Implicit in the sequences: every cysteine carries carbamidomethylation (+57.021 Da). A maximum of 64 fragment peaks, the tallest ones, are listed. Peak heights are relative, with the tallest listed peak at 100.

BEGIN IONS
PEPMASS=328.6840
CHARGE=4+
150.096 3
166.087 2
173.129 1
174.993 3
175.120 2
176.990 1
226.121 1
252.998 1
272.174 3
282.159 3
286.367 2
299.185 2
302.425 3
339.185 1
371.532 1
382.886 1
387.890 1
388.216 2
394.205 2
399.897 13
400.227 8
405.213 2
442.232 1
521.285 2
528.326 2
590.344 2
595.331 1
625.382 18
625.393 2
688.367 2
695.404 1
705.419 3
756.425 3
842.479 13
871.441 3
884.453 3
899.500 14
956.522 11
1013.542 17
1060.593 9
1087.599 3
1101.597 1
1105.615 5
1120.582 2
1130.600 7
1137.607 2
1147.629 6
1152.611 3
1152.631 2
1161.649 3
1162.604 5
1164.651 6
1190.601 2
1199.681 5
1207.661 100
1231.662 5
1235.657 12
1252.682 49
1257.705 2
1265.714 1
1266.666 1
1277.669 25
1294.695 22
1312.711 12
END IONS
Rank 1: ARATLSAAPSNPR (very likely)
Elemental formula: C54H94N20O18
Calculated mass: 1310.7055 Da
Mass error: +1.1 ppm
Intensity explained: 7%
Backbone bonds with an ion: 3 of 12
Protein: C-X-C motif chemokine 2 (CXCL2, P19875)
Protein's organism: Homo sapiens
Order not fixed by the main ion series: A1-A3, T4-N11
Identified fragments: 150.096: b(3)++, 175.120: y(1)+, 272.174: y(2)+, 282.159: b(3)-NH3+, 299.185: b(3)+, 1013.542: y(10)+, 1120.582: b(12)-NH3+, 1137.607: b(12)+

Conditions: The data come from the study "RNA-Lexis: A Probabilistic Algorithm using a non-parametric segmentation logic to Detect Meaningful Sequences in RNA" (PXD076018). The biological material was derived from Homo sapiens. Proteins were subjected to digestion with trypsin. What were the spectra measured on? Orbitrap Exploris 480. Peaks come from MaxQuant's processed lists, in which most multiply charged fragments are given as 1+.